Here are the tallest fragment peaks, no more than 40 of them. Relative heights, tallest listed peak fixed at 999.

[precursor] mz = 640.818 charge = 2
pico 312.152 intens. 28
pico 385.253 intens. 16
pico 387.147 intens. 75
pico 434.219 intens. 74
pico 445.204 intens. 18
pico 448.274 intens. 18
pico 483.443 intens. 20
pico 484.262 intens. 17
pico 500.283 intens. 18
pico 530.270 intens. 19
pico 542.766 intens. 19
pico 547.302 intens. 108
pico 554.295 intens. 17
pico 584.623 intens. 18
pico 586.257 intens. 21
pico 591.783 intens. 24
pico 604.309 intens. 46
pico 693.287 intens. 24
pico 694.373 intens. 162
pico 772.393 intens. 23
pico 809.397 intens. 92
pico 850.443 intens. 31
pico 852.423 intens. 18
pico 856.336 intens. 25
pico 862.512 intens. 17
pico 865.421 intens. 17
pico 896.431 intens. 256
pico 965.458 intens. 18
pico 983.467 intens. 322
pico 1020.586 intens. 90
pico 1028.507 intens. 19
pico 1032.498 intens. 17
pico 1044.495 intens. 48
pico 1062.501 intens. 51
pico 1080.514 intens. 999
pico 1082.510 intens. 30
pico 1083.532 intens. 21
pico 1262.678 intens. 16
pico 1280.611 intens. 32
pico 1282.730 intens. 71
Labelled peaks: {"434.219": "y3 +C(cam)VR", "547.302": "y4 +L", "694.373": "y5 +F", "809.397": "y6 +D", "896.431": "y7 +S", "983.467": "y8 +S", "1080.514": "y9 +P", "530.270": "y4-NH3", "965.458": "y8-H2O", "1062.501": "y9-H2O"}
Peptide call: SIPSSDFLC(cam)VR, high
Modified residues: carbamidomethylation on C9
Molecular formula: C55H89N15O18S
Theoretical neutral mass: 1279.6231 Da
Matched intensity: 71%
Cleavages seen: 7 of 10
Organism: Homo sapiens
Residues whose order the peaks leave open: S1-I2, C9-R11

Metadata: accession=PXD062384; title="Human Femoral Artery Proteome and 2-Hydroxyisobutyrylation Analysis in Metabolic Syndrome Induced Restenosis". The sample was taken from Homo sapiens. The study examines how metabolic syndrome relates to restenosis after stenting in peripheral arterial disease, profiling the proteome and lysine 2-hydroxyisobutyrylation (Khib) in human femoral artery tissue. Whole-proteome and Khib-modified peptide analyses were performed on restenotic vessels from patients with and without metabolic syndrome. Enzymatic digestion was performed using trypsin. Spectra were acquired on timsTOF Pro. Multiply charged fragments may be listed at their singly charged m/z, since the data were charge-deconvoluted.